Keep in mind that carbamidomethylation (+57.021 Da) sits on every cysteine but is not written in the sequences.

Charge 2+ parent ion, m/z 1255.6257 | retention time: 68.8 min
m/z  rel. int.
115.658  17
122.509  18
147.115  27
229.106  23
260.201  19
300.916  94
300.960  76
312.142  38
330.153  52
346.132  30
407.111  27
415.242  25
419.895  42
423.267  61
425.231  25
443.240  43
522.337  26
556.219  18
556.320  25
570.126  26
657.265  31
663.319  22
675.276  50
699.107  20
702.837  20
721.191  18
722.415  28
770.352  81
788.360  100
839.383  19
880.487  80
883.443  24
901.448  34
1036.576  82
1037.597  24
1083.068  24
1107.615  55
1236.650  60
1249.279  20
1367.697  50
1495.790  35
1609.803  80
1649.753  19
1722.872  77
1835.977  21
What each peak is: y1 = 147.115, y2 = 260.201, y3 = 423.267, y4 = 522.337, y6 = 722.415, y8 = 880.487, y10 = 1036.576, y11 = 1107.615, y12 = 1236.650, y13 = 1367.697, y14 = 1495.790, y15 = 1609.803, y16 = 1722.872, y17 = 1835.977, y20 2+ = 1083.068, b3 = 346.132, b6 = 675.276, b7 = 788.360, b8 = 901.448, b5-H2O = 556.219, b6-H2O = 657.265, b7-H2O = 770.352, b8-H2O = 883.443, internal PMT-H2O = 312.142, internal PMT = 330.153, internal PMTI = 443.240, internal PMTII = 556.320
Interpretation: TEDPMTIINQMEAGVSAEAVYIK
Match confidence: 99%
Molecular formula: C108H176N26O38S2
Precursor error: +11.5 ppm
Matched intensity: 70%
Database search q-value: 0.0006
Source protein: UDP-N-acetylmuramoyl-L-alanyl-D-glutamate--2,6-diaminopimelate ligase (murE, A0A1D2LWG4)
Protein positions: 411-433
Observed mass: 2509.237 Da
Order not shown by the fragments: T1-D3, P4-T6, G14-V15, S16-A17, E18-A19

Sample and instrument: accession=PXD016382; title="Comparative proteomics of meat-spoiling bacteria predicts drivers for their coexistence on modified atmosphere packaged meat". Sample conditions: material: bacterial cells; medium: meat simulation medium; time: exponential growth phase. Proteins were proteolysed with trypsin. Measured on Q Exactive HF-X (HCD).